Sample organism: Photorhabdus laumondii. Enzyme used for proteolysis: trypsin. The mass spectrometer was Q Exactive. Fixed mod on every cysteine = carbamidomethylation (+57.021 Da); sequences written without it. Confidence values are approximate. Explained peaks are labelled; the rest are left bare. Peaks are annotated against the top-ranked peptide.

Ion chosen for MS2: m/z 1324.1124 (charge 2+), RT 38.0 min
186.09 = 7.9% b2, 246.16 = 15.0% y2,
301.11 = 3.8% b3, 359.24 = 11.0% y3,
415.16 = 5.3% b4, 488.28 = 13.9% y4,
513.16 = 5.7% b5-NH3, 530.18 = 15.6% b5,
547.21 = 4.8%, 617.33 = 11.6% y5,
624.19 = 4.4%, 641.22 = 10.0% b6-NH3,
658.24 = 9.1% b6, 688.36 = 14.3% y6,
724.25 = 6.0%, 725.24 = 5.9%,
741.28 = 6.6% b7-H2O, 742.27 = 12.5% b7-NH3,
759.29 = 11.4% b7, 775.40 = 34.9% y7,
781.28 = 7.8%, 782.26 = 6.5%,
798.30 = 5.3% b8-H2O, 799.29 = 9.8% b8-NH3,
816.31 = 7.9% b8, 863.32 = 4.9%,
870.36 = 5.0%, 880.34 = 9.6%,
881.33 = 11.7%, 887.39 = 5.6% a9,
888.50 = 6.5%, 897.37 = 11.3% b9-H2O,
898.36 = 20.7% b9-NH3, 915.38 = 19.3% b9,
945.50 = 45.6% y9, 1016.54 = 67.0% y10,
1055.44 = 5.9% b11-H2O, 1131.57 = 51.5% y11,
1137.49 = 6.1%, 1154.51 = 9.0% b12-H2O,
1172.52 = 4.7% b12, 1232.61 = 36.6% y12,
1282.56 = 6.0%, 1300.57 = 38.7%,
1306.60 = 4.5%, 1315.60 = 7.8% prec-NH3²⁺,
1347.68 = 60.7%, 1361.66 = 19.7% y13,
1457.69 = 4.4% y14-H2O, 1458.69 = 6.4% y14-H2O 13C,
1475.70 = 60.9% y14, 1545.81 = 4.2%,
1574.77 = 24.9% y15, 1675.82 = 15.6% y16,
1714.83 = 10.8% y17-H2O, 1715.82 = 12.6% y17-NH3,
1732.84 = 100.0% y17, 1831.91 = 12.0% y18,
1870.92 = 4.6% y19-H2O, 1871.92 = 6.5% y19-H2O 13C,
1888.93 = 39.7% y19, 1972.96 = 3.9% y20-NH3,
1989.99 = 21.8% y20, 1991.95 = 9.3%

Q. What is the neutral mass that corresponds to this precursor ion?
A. Neutral mass: 2646.210 Da; formula: (m/z − 1.00728) × 2.

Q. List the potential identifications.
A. NADNDQTGVGTVNETN[+0.9840]AGLSAEELAR
Estimated confidence: secure
Close rivals: none in contention

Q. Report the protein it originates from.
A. Peptidoglycan-associated lipoprotein (pal, A0A6L9JI69), residues 27 to 52.